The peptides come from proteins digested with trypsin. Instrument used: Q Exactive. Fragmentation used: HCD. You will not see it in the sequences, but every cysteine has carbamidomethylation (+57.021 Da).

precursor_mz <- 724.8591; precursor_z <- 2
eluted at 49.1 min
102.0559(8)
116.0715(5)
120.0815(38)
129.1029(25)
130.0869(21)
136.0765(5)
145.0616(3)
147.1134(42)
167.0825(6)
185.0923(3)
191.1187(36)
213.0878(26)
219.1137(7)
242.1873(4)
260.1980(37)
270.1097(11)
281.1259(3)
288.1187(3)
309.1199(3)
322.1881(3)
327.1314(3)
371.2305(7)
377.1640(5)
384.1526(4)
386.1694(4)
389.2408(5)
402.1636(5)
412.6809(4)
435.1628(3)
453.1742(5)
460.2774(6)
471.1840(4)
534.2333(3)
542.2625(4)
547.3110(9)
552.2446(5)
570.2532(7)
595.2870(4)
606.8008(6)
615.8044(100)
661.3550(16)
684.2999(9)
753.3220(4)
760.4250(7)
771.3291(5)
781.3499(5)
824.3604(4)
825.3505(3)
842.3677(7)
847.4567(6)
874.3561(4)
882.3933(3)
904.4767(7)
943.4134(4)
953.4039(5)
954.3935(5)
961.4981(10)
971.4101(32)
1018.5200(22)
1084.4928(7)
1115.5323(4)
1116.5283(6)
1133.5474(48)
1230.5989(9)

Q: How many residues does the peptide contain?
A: Residues: 15.

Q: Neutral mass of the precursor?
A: Mass (neutral) 1447.704 Da, computed as (m/z − 1.00728) × 2.

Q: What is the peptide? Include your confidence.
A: AFPN(deam)GGGSVNSAEIK
Certainty: 99%
Competing matches: none close

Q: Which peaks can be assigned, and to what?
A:
immonium E 102.0559
immonium F 120.0815
y1-H2O 129.1029
y1-NH3 130.0869
internal-GS 145.0616
y1 147.1134
internal-PN(deam)-CO 185.0923
a2 191.1187
internal-PN(deam) 213.0878
b2 219.1137
y2-H2O 242.1873
y2 260.1980
internal-PN(deam)G 270.1097
internal-SAE 288.1187
internal-PN(deam)GG 327.1314
y3-H2O 371.2305
internal-PN(deam)GGG 384.1526
y3 389.2408
internal-NSAE 402.1636
y4 460.2774
internal-PN(deam)GGGS 471.1840
y5 547.3110
y13-H2O++ 606.8008
y13++ 615.8044
y6 661.3550
y7 760.4250
b9-NH3 771.3291
y8 847.4567
y9 904.4767
y10 961.4981
y11 1018.5200
y12-H2O 1115.5323
y12-NH3 1116.5283
y12 1133.5474
y13 1230.5989

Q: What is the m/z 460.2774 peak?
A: The peak at m/z 460.2774 is the ion y4, which here means the last 4 residues (AEIK), charge 1+.

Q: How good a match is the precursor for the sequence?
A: Calculated m/z: 724.8544; error: +6.4 ppm.

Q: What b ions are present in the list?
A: b2.